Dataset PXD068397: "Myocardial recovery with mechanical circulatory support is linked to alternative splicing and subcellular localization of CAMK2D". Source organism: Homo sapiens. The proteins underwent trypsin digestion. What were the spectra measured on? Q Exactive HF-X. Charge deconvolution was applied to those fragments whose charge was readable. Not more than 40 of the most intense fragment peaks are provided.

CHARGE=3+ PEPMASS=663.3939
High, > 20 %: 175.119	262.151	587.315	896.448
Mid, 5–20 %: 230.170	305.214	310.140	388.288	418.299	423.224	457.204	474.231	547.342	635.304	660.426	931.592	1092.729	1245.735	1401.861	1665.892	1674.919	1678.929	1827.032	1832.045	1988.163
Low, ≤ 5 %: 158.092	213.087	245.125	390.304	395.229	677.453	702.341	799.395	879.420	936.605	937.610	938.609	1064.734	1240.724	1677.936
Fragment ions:
175.119 y1
262.151 y2
474.231 y4
587.315 y5
702.341 y6
799.395 y7
896.448 y8
418.299 b1
547.342 b2
660.426 b3
1092.729 b4
1401.861 b7
158.092 y1-NH3
245.125 y2-NH3
457.204 y4-NH3
879.420 y8-NH3
390.304 a1
1064.734 a4
1988.163 p
213.087 internal PD
310.140 internal PPD
423.224 internal PPDI
635.304 internal PPDIPD
305.214 intact tag
First choice: [TMTpro]-LELK[TMTpro]PPDIPDSR [99%]
Mods: a TMTpro tag on the N-terminus and a TMTpro tag on K4; Formula: C77[13C]14H152N18[15N]4O26; Explained intensity: 78%; Bonds covered: 10 of 11; Taxon: Homo sapiens; Precursor neutral mass: 1987.160 Da